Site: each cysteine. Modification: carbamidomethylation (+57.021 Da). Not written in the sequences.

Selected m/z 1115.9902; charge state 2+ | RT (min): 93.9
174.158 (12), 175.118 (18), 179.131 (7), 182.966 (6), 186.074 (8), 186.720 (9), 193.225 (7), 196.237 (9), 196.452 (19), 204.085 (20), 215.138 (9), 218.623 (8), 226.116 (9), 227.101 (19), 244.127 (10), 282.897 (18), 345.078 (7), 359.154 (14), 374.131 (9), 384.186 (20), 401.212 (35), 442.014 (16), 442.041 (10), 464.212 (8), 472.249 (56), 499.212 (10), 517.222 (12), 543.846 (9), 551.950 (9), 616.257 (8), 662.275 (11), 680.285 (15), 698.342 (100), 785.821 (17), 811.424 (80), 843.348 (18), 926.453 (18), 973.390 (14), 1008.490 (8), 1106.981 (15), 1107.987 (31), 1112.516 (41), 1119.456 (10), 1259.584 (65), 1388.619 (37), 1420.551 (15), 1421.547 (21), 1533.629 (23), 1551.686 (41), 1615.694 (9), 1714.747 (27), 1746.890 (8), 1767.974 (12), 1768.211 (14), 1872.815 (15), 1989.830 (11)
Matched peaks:
ion	m/z
y1 +R	175.118
y3 +PE	401.212
y4 +A	472.249
y6 +PE	698.342
y7 +I	811.424
y8 +D	926.453
y10 +GE	1112.516
y11 +F	1259.584
y12 +E	1388.619
y13 +Y	1551.686
y14 +Y	1714.747
y16 +GT	1872.815
b2 +KD	244.127
b3 +D	359.154
b5 +GT	517.222
b6 +Y	680.285
b7 +Y	843.348
b9 +EF	1119.456
b12 +GED	1420.551
b13 +I	1533.629
y3-17	384.186
b2-18	226.116
b2-17	227.101
b5-18	499.212
b6-18	662.275
precursor-18^2+	1106.981
b12 isotope	1421.547
First choice: KDDGTYYEFGEDIPEAPER
ID confidence: 99%
Alternative assignments: -
PTMs: none
Elemental formula: C98H139N23O37
Calculated mass: 2229.9702 Da
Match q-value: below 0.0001
From protein: Asparagine--tRNA ligase, cytoplasmic (NARS1, A0A671V220)
Organism: Sparus aurata
Precursor neutral mass: 2229.966 Da

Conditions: The sample material stems from Sparus aurata. Conditions of this sample: material: skin mucus; treatment: hypoxia. Protein cleavage by trypsin. Instrument used: Q Exactive.